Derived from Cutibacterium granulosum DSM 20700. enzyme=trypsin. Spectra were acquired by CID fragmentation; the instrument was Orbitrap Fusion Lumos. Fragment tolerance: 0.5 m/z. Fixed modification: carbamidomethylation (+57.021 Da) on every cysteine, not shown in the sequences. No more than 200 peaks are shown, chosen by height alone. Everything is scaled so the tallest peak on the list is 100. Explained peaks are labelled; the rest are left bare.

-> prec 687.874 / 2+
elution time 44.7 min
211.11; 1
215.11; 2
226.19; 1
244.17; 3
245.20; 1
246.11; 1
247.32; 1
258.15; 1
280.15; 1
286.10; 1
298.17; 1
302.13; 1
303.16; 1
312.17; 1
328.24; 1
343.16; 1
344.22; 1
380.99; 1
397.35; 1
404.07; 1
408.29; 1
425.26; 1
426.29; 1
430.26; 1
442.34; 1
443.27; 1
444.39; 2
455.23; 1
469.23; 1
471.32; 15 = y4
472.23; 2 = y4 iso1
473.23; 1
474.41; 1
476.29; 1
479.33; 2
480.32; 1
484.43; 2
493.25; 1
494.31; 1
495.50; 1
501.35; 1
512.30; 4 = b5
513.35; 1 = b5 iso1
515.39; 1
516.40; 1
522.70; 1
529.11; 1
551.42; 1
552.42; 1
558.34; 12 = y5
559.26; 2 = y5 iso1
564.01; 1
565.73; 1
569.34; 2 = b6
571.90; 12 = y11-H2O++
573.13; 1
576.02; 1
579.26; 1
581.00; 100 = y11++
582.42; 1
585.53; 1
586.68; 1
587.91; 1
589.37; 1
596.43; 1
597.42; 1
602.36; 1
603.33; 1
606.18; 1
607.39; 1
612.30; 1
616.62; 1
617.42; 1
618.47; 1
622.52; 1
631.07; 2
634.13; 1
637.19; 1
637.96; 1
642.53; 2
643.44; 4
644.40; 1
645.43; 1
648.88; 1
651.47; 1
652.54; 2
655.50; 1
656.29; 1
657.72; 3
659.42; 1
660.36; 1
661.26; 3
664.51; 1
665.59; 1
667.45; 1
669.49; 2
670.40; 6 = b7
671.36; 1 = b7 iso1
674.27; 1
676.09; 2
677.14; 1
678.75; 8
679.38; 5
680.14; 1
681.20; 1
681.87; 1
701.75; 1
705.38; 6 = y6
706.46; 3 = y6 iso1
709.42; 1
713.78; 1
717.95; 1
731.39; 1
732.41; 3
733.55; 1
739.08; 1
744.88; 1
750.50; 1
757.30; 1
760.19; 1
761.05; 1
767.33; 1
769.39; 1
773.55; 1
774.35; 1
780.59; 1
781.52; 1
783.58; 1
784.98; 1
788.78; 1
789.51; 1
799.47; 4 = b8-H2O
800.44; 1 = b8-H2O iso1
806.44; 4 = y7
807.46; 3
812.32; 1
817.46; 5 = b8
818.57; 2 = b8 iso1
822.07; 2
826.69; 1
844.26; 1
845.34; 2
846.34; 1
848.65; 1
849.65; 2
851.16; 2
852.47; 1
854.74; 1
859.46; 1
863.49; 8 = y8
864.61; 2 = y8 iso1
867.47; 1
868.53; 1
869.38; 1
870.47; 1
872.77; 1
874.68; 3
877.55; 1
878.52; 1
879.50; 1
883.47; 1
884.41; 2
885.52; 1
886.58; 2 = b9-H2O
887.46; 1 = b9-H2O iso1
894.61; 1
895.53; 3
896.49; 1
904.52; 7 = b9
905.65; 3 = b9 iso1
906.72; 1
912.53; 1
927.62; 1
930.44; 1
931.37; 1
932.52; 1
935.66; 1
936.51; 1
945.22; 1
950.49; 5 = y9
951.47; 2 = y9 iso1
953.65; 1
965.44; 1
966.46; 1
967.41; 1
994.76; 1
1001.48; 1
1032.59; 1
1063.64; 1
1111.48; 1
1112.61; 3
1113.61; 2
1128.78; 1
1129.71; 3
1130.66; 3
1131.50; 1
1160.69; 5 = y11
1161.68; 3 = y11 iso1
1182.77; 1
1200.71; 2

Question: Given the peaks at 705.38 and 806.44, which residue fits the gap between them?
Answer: A residue mass of 101.05, that of threonine (T), matches the observed gap of 101.06.

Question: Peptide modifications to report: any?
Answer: The answer is no.

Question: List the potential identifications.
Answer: TLPISGTFSPAQR (prob. 0.99)

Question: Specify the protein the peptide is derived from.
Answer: Xaa-Pro aminopeptidase (H641_07512, U1GC03), residues 335 to 347 (shared; other genes: 1).

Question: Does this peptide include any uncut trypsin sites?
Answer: No.

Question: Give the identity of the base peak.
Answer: Assignment for m/z 581.00: y11++, i.e. the last 11 residues (PISGTFSPAQR), charge 2+.